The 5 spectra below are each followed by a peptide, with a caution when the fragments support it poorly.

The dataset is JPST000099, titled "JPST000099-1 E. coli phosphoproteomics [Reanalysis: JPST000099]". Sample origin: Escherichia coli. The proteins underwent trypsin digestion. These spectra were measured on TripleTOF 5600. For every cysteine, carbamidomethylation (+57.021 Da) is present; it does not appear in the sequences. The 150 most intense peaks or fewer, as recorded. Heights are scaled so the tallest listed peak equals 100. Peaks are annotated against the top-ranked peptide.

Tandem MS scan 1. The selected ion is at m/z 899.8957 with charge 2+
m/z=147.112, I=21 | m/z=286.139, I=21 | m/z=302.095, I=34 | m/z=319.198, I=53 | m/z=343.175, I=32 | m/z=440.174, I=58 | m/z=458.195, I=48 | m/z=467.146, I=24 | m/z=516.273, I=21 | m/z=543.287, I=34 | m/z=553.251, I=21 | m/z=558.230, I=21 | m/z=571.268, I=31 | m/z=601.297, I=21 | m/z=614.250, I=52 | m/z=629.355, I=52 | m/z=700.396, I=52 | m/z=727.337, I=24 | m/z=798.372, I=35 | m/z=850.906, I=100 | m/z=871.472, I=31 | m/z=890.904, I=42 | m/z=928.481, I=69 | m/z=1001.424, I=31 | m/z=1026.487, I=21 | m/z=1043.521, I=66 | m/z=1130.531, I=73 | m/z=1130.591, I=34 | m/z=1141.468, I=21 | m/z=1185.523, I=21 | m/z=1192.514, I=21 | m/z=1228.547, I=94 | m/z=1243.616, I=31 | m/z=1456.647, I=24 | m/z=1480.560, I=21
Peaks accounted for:
147.112	y1
286.139	internal-VGE
302.095	internal-GED
319.198	y3
440.174	b5-H2O
458.195	b5
516.273	y6-H3PO4
553.251	b6-H2O
571.268	b6
614.250	y6
629.355	y7-H3PO4
700.396	y8-H3PO4
727.337	y7
798.372	y8
850.906	parent-H3PO4++
871.472	y10-H3PO4
890.904	parent-H2O++
928.481	y11-H3PO4
1001.424	b11
1043.521	y12-H3PO4
1130.531	y13-H3PO4
1141.468	y12
1185.523	b13
1243.616	y14-H3PO4
1456.647	y15
1480.560	b16
Top candidate: GVGEDISDGGNAIS(ph)GAATK
Est. probability: 55%
Alternative assignments: GVGEDISDGGNAISGAAT(ph)K, 45%
Same sequence; the site is what is uncertain.
Protein match: Entericidin B (ecnB, P0ADB9)
Position in protein: 27-45

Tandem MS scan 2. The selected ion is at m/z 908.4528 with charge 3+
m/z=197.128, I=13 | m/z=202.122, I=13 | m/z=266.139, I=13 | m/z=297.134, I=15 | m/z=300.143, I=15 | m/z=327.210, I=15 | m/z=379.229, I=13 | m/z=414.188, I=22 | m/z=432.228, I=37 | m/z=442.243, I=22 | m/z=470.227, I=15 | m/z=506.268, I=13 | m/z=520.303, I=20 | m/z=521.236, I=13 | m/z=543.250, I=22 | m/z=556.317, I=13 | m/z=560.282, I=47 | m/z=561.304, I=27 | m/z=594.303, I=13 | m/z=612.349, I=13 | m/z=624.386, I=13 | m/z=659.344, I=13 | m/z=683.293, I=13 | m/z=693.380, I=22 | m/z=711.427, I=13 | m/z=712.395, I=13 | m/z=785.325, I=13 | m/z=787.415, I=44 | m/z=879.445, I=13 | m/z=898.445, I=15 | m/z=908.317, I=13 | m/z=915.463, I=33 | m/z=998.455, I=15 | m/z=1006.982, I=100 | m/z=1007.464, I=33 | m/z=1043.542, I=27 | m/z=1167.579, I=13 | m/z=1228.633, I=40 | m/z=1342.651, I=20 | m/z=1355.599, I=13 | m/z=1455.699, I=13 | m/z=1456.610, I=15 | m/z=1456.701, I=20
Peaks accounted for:
197.128	internal-PV
432.228	y3
543.250	y4-NH3
560.282	y4
612.349	b7
659.344	y5
693.380	b8-H2O
787.415	y6
898.445	y7-NH3
915.463	y7
998.455	y18-NH3++
1006.982	y18++
1043.542	y8
1228.633	y10
1342.651	y11
1456.701	y12
Top candidate: ASPVSLGVPSEATANNGQQQQVQEQR
Est. probability: 90%
Precursor mass error: +3.5 ppm
Backbone bonds with an ion: 11 of 25
Protein match: Anti-sigma-E factor RseA (rseA, P0AFX7)
Position in protein: 145-170

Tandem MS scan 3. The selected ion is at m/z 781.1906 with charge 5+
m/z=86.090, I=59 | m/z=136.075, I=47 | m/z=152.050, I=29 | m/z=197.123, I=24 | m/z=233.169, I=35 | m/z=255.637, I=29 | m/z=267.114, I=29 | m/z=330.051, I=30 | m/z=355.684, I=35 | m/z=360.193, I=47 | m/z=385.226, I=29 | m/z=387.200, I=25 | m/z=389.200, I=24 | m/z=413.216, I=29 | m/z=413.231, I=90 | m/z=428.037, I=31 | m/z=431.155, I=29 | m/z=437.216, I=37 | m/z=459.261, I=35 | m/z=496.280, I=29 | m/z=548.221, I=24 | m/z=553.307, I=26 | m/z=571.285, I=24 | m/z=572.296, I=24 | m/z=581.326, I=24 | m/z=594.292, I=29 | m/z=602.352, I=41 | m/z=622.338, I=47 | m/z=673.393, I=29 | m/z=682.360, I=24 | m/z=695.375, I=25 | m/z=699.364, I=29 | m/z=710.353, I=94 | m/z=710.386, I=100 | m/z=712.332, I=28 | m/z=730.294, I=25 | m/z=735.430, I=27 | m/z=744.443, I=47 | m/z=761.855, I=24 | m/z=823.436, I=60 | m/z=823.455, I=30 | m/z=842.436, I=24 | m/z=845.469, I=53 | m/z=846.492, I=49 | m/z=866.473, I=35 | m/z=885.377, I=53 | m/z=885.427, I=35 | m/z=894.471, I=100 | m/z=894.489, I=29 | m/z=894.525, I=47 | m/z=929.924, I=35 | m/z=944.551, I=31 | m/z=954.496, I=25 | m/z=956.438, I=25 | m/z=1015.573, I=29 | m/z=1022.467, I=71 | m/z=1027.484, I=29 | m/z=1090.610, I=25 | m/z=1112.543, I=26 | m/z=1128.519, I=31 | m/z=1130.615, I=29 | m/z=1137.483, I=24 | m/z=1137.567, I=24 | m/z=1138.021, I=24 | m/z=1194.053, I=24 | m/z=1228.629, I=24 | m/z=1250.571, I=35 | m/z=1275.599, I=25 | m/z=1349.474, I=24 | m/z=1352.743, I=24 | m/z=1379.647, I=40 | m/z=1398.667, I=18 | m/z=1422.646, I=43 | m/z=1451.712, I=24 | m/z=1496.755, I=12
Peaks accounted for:
136.075	Y immonium
355.684	b7++
360.193	internal-PVY
413.231	b4
437.216	y4-H2O
459.261	internal-PVYV
496.280	b10++
581.326	b6
710.353	b7
823.436	b8
885.377	y9
894.471	b9
929.924	y18++
1022.467	y10
1090.610	b11
1128.519	y22-H2O++
1194.053	y23++
1250.571	y12
1275.599	y24++
1352.743	b13
1422.646	y14
Top candidate: RAGQPAELAPVYVYLASQESSYVTAEVHGVCGGEHLG
Est. probability: 90%
Precursor mass error: +10.9 ppm
Backbone bonds with an ion: 14 of 36
Protein match: Uncharacterized oxidoreductase YghA (yghA, P0AG85)
Position in protein: 258-294

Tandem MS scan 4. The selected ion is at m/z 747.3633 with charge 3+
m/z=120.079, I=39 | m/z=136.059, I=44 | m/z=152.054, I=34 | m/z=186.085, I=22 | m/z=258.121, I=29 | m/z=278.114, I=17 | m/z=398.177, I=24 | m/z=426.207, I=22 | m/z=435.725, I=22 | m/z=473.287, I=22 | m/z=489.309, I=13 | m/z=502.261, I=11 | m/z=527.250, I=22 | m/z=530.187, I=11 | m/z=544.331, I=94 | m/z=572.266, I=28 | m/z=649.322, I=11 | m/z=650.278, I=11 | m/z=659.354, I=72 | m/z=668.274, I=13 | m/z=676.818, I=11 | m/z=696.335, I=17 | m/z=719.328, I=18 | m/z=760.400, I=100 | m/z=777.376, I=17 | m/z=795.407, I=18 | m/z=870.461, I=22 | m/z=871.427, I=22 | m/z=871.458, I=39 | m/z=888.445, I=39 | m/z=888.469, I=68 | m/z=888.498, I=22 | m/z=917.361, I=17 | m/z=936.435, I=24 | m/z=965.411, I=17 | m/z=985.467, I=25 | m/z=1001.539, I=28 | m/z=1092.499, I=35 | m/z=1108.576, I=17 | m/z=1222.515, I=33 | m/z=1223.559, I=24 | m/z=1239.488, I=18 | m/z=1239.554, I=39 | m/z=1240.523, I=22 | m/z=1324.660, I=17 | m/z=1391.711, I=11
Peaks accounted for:
120.079	F immonium
278.114	internal-NY
426.207	b5-NH3
435.725	y8-H2O++
473.287	y4
544.331	y5
572.266	b6
659.354	y6
760.400	y7
870.461	y8-H2O
871.427	y8-NH3
888.445	y8
1001.539	y9
1222.515	b11-NH3
1239.554	b11
1391.711	y12
Top candidate: SGLNAENYENFIQTDAAINR
Est. probability: 90%
Precursor mass error: +7.8 ppm
Backbone bonds with an ion: 8 of 19
Protein match: Periplasmic serine endoprotease DegP (degP, P0C0V1)
Position in protein: 214-233

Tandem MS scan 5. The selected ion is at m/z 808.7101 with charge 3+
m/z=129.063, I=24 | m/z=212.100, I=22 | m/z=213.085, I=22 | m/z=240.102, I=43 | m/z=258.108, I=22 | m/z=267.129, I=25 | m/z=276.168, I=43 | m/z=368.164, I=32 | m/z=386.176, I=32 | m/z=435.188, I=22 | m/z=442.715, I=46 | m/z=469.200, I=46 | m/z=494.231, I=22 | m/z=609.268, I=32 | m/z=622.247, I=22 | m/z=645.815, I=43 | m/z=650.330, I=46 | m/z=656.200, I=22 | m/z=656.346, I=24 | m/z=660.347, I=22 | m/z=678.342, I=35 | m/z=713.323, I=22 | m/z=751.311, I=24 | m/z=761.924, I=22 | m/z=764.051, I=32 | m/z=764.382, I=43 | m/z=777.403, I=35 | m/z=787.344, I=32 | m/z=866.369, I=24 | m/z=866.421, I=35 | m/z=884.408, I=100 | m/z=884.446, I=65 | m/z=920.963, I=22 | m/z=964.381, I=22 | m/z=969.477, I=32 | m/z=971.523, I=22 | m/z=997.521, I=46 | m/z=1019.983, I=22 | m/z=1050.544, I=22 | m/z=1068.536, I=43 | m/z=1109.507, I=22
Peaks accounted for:
240.102	b2-H2O
258.108	b2
276.168	y2
368.164	b3-H2O
442.715	y8++
469.200	b4-H2O
866.421	y8-H2O
884.408	y8
969.477	y18++
997.521	y9
1019.983	y19++
1050.544	y10-H2O
1068.536	y10
Top candidate: EQQTST(ph)FLGNGIAIPHGTTDTR
Est. probability: 40%
Alternative assignments: EQQTS(ph)TFLGNGIAIPHGTTDTR, 35%; EQQT(ph)STFLGNGIAIPHGTTDTR, 15%
Same sequence; the site is what is uncertain.
Protein match: Multiphosphoryl transfer protein (fruB, P69812)
Position in protein: 47-68